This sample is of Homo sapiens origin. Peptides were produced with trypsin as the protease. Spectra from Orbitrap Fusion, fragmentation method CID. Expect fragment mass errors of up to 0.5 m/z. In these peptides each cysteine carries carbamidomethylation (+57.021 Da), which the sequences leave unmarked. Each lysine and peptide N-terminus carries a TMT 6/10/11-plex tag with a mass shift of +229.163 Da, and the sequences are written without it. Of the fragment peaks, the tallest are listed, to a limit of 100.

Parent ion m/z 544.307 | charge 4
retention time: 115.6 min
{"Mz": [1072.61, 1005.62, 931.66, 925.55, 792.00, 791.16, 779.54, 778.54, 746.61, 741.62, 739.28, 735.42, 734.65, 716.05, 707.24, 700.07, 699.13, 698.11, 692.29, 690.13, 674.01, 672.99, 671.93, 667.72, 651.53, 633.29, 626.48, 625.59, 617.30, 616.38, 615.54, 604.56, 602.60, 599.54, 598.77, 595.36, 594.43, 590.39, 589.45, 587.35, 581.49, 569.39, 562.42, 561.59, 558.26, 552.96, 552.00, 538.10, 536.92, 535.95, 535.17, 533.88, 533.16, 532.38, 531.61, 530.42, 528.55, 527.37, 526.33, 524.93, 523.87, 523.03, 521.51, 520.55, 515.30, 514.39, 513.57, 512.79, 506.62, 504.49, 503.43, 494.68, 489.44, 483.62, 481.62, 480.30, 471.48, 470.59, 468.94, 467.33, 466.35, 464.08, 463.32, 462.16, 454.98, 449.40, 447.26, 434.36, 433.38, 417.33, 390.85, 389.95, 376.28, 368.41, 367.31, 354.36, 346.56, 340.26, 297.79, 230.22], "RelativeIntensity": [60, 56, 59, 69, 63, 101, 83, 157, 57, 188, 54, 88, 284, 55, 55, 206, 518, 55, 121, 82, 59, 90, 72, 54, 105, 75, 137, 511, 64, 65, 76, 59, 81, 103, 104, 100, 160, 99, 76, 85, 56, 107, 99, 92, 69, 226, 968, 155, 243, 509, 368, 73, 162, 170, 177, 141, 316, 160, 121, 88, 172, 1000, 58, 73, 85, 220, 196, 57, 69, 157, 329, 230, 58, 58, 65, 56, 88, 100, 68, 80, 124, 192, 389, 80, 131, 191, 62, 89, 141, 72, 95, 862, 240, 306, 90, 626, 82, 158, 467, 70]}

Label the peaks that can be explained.
514.39: y4
651.53: y5 +H
454.98: y8(2+) +GTV
1005.62: y9 +P
503.43: y9(2+)
552.00: y10(2+) +P
368.41: y10(3+)
625.59: y11(2+) +F
699.13: y12(2+) +F
734.65: y13(2+) +A
791.16: y14(2+) +L
367.31: b1 +H
466.35: b2 +V
594.43: b3 +Q
297.79: b3(2+)
354.36: b4(2+) +L
778.54: b5 +A
389.95: b5(2+)
925.55: b6 +F
463.32: b6(2+)
1072.61: b7 +F
515.30: y4+i
779.54: b5+i

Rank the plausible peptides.
HVQLAFFPPGTVHPLER
Probability correct: 99%
Also possible: none close

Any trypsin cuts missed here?
Zero.

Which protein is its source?
Major centromere autoantigen B (CENPB, P07199), residues 311 to 327.

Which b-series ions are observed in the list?
b1, b2, b3, b4, b5, b6 and b7.